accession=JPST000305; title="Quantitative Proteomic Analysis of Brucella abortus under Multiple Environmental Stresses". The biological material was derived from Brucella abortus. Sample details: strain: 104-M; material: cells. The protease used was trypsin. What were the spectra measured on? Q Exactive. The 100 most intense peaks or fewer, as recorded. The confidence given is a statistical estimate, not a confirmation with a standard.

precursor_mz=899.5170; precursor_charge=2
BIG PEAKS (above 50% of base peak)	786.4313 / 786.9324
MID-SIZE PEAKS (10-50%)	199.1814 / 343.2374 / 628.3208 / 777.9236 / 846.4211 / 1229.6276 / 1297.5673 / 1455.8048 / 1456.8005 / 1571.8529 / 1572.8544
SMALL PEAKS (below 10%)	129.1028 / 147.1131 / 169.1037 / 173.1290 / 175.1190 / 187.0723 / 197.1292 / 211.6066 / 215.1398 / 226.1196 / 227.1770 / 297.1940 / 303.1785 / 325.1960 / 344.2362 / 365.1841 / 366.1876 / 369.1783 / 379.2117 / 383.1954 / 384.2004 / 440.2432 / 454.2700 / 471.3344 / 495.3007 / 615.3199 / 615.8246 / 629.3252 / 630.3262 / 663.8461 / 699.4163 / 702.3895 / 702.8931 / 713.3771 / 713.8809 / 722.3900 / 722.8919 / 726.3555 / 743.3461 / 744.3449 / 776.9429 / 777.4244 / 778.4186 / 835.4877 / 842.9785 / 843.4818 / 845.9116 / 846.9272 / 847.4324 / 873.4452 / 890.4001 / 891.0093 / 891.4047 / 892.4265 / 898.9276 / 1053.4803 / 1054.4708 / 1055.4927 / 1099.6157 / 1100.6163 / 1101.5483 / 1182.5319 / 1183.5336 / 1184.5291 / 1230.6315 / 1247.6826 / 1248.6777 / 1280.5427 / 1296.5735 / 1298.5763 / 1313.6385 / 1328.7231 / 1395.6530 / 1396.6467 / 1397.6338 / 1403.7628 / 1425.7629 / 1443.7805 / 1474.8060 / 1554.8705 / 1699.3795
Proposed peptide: LIPAGVGLQIDNNKPVK and a sodium ion in place of a proton (+21.982 Da), position not fixed by the fragments
Conf.: fairly confident, 90%
Protein: Invasion associated locus B family protein (BruAb2_0649, Q577X4) | Residues: 89-105 | Protein's organism: Brucella abortus | Precursor neutral mass: 1797.019 Da
Identified fragments: 129.10: y1-H2O, 147.11: y1, 197.13: internal PV, 199.18: a2, 226.12: internal PAG, 227.18: b2, 343.24: y3, 471.33: y4, 699.42: y6, 702.39: y13++, 702.89: y13++ M+1, 776.94: b15++, 777.42: y15-H2O++, 777.92: y15-NH3++, 778.42: y15-NH3++ M+1, 786.43: y15++, 786.93: y15++ M+1, 842.98: y16++, 843.48: y16++ M+1, 891.01: prec-NH3++, 1099.62: b11, 1100.62: b11 M+1, 1247.68: y11, 1248.68: y11 M+1, 1328.72: y12-H2O, 1403.76: y13, 1455.80: b14, 1456.80: b14 M+1, 1474.81: y14, 1571.85: y15, 1572.85: y15 M+1